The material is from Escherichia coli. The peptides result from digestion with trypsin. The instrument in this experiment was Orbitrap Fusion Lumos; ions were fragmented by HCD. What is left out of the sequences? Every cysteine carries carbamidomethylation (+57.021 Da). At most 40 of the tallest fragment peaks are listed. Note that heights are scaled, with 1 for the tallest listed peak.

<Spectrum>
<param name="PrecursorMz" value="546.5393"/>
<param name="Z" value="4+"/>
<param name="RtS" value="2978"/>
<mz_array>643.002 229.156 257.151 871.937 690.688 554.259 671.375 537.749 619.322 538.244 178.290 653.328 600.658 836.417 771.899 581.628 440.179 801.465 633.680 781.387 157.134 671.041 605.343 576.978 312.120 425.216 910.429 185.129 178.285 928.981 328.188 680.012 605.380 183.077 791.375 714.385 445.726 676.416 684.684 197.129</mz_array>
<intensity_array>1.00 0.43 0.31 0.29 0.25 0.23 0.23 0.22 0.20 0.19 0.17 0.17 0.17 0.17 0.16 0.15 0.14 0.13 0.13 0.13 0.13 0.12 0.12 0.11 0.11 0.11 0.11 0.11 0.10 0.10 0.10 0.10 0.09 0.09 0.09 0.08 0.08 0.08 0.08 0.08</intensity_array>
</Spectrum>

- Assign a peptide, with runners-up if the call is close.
  IE(me)ALAEDFSDKHHALFLGR (fairly confident)

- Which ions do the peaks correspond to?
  {"157.13": "internal-AL-28", "185.13": "internal-AL", "229.16": "a2", "257.15": "b2", "328.19": "b3", "581.63": "y15^3+", "605.38": "y5", "619.32": "y16^3+", "643.00": "y17^3+", "676.42": "y6", "690.69": "y18^3+", "714.39": "y12^2+", "771.90": "y13^2+", "836.42": "y14^2+", "871.94": "y15^2+"}